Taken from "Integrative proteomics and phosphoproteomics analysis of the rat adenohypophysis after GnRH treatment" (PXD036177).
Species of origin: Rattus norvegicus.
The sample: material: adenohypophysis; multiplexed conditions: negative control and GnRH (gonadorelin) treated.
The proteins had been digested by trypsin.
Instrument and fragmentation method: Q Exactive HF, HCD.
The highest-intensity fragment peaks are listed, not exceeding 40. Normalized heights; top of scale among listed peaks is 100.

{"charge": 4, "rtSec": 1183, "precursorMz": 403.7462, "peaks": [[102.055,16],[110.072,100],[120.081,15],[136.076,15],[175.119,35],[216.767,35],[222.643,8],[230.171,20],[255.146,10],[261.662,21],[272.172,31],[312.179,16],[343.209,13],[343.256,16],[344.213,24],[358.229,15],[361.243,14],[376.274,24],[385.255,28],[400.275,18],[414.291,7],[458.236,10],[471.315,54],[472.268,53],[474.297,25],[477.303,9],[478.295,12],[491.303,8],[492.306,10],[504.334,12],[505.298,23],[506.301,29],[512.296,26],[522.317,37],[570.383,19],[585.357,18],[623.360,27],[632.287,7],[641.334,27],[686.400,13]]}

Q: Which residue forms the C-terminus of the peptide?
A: Arginine, symbol R.

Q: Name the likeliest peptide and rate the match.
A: (tmt)-LEAK(tmt)AESLHR, 99%

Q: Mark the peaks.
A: 102.055 [Imm-E], 110.072 [Imm-H], 175.119 [y1], 230.171 [whole tag], 312.179 [y2], 343.256 [b1], 512.296 [y4], 585.357 [b7-H2O++], 641.334 [y5]

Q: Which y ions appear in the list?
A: y1, y2, y4 and y5.

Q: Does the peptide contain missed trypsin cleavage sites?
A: Number missed: 1, directly after K4.

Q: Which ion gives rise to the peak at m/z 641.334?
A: m/z 641.334 is assigned as y5, that is, the last 5 residues (ESLHR), charge 1+.

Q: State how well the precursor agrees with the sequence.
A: The expected m/z is 403.7450, making the error +2.9 ppm.